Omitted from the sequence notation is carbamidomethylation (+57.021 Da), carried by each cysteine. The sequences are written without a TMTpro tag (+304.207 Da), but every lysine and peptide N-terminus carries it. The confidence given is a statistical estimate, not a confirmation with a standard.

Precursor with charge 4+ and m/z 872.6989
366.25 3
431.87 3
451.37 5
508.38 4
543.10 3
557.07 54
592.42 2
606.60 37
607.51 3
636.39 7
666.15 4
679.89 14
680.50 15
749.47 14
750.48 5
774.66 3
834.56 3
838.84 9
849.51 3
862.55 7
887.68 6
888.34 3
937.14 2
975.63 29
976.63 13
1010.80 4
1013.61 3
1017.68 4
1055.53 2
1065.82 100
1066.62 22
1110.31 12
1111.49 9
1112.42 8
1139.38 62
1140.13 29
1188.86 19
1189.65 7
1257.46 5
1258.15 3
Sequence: DSELLIHVFPCVPERPGMPCPGEDK (confidence 0.99)
Elemental formula: C141[13C]14H245N35[15N]4O45S3
Monoisotopic mass: 3486.7595 Da
Share of listed intensity explained: 74%
Protein's organism: Homo sapiens
Observed mass: 3486.766 Da
Identified fragments: 451.37 y1; 557.07 b7^2; 606.60 b8^2; 636.39 b3; 679.89 b9^2; 749.47 b4; 750.48 b4 iso1; 774.66 y11^2; 834.56 a5; 838.84 y12^2 or y19^3; 849.51 y5; 862.55 b5; 887.68 y13^2; 937.14 y14^2; 975.63 b6; 976.63 b6 iso1; 1065.82 y16^2; 1139.38 y17^2; 1188.86 y18^2; 1257.46 y19^2

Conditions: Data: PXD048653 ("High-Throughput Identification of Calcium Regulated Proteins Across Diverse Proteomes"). Species sampled: Homo sapiens. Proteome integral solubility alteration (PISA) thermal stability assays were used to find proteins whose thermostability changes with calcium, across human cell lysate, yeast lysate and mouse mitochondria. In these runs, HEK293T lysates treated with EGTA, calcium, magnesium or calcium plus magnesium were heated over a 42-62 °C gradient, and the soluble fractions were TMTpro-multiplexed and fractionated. Sample conditions: strain: HEK293T; material: cell lysate, soluble fraction after heating; treatment: thermal gradient 42-62 °C (PISA); fraction: 3. Digested with trypsin. Recorded with CID fragmentation (instrument: Orbitrap Eclipse). Fragments were measured at unit resolution, so match them within 0.5 m/z.